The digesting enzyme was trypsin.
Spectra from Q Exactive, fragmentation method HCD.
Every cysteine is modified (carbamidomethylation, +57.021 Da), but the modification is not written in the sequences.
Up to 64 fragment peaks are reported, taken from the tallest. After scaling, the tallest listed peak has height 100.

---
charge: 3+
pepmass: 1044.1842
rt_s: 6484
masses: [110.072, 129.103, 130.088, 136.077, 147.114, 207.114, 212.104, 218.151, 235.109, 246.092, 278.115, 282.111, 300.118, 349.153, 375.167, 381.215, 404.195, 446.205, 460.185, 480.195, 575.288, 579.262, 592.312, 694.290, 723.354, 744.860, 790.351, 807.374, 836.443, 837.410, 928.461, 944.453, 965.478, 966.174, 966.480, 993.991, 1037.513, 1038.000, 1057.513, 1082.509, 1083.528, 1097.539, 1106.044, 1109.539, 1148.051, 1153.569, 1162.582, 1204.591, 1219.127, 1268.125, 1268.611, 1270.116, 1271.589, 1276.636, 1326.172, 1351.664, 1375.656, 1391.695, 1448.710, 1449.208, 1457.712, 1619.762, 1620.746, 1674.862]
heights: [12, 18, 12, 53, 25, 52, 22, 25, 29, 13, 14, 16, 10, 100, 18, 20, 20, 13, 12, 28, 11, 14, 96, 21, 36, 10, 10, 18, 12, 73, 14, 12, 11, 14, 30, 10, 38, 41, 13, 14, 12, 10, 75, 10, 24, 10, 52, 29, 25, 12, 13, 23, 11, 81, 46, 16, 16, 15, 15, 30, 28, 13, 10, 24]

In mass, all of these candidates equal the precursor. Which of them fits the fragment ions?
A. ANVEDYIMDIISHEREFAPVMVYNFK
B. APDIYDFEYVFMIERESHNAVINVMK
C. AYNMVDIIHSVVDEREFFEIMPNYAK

Result: C, AYNMVDIIHSVVDEREFFEIMPNYAK.

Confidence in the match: strong, 90%
Labelled peaks:
* 110.072 = Imm-H
* 129.103 = y1-H2O
* 130.088 = y1-NH3
* 136.077 = Imm-Y
* 147.114 = y1
* 207.114 = a2
* 212.104 = internal-PN
* 218.151 = y2
* 235.109 = b2
* 246.092 = internal-NM
* 278.115 = internal-YN
* 349.153 = b3
* 375.167 = internal-PNY
* 381.215 = y3
* 446.205 = internal-PNYA
* 460.185 = internal-NMVD
* 480.195 = b4
* 575.288 = y5-NH3
* 579.262 = b5
* 592.312 = y5
* 694.290 = b6
* 723.354 = y6
* 790.351 = b7-NH3
* 807.374 = b7
* 836.443 = y7
* 837.410 = y13^2
* 944.453 = y15^2
* 965.478 = y8
* 993.991 = y16^2
* 1037.513 = y17^2
* 1057.513 = b9
* 1083.528 = b18^2
* 1106.044 = y18^2
* 1148.051 = b19^2
* 1153.569 = y19-H2O^2
* 1162.582 = y19^2
* 1204.591 = b20^2
* 1219.127 = y20^2
* 1268.125 = y21-NH3^2
* 1270.116 = b21^2
* 1276.636 = y21^2
* 1326.172 = y22^2
* 1375.656 = b23^2
* 1391.695 = y23^2
* 1448.710 = y24^2
* 1449.208 = y24^2 13C
* 1457.712 = b13